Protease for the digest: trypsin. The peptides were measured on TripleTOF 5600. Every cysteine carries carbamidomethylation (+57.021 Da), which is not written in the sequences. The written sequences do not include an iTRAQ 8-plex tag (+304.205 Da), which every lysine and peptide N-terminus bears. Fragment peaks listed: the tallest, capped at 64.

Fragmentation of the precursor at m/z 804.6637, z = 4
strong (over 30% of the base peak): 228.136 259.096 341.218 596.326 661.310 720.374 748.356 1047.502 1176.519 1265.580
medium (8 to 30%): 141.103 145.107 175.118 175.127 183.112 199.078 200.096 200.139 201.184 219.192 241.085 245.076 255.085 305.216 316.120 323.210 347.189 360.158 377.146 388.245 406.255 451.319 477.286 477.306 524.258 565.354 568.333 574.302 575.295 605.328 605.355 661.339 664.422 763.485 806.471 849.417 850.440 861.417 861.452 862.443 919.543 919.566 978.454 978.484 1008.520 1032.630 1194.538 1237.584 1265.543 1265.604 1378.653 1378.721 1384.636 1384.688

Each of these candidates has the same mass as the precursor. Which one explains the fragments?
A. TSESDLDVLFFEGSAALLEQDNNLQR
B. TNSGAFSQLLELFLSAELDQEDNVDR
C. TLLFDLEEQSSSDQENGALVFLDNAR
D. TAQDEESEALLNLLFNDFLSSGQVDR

D, that is, TAQDEESEALLNLLFNDFLSSGQVDR.

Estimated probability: 99%
Matched peaks:
- 175.118: y1
- 574.302: y5
- 661.339: y6
- 748.356: y7
- 861.452: y8
- 1008.520: y9
- 1237.584: y11
- 1384.636: y12
- 406.255: b1
- 477.306: b2
- 605.355: b3
- 720.374: b4
- 849.417: b5
- 978.454: b6
- 1194.538: b8
- 1265.580: b9
- 1378.653: b10
- 1047.502: b7-H2O
- 1176.519: b8-H2O
- 341.218: internal LLN
- 377.146: internal FND